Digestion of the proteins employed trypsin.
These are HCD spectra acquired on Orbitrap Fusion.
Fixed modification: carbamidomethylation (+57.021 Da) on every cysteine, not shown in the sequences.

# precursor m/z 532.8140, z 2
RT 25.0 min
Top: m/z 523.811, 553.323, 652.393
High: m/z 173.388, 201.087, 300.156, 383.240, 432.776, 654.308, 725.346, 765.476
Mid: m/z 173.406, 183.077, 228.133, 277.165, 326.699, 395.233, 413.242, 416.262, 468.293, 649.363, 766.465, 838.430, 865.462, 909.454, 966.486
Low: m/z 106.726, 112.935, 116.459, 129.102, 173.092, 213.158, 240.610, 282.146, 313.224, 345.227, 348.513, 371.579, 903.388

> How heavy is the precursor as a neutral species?
The value is 1063.613 Da, the product of (m/z − 1.00728) and 2.

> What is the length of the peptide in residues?
It contains 10 residues.

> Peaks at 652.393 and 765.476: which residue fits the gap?
Difference 113.083, in line with leucine or isoleucine (L/I) (residue mass 113.084).

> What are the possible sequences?
EAVLVHALGR
Est. probability: 0.99
Other possibilities: none in contention

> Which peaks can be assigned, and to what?
a2: 173.092
b2-18: 183.077
b2: 201.087
int(VL): 213.158
y5(2+): 277.165
b3-18: 282.146
b3: 300.156
y6(2+): 326.699
y3: 345.227
y7(2+): 383.240
b4-18: 395.233
b4: 413.242
y4: 416.262
y8(2+): 432.776
y9(2+): 468.293
precursor-18(2+): 523.811
y5: 553.323
b6: 649.363
y6: 652.393
y7: 765.476
Probable second peptide in the scan: VGAIAGCYVR (2+, m/z 533.28): b3 228.133, y5 654.308, y6 725.346, y7 838.430, y9 966.486